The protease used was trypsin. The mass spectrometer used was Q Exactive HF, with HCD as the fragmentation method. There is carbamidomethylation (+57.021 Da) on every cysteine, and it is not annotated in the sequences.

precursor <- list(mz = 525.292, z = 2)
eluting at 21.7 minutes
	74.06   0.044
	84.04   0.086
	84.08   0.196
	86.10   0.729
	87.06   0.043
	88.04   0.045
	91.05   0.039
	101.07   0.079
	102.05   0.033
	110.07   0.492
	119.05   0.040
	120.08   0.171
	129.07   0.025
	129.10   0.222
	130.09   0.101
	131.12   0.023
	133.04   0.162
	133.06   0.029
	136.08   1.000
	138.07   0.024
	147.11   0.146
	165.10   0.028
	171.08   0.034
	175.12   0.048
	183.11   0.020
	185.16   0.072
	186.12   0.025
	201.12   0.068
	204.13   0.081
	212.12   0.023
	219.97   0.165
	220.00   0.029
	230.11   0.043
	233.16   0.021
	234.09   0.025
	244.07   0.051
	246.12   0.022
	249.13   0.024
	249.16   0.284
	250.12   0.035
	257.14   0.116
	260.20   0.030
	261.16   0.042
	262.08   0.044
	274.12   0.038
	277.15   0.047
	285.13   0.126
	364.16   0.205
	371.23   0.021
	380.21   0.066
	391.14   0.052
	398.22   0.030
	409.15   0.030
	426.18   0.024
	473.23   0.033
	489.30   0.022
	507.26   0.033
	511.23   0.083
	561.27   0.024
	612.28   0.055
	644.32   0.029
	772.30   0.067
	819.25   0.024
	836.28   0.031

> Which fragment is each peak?
147.11 = y1 +K; 260.20 = y2 +I; 489.30 = y4 +TQ; 285.13 = b2 +HF; 398.22 = b3 +L; 561.27 = b4 +Y; 129.10 = y1-H2O; 130.09 = y1-NH3; 371.23 = y3-NH3; 380.21 = b3-H2O; 644.32 = b5-H2O; 257.14 = a2; 230.11 = int(TQ); 233.16 = int(FL-CO); 249.16 = int(LY-CO); 261.16 = int(FL); 277.15 = int(LY); 74.06 = imm T; 84.04 = imm Q-NH3; 84.08 = imm K-NH3; 86.10 = imm L/I; 101.07 = imm Q; 110.07 = imm H; 120.08 = imm F; 136.08 = imm Y

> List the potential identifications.
HFLYTQIK
Confidence in the match: 98%

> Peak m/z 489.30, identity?
m/z: 489.30 | Ion: y4 | Description: the last 4 residues (TQIK), charge 1+

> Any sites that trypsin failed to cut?
No.

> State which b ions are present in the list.
b2, b3 and b4.

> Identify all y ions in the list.
y1, y2 and y4.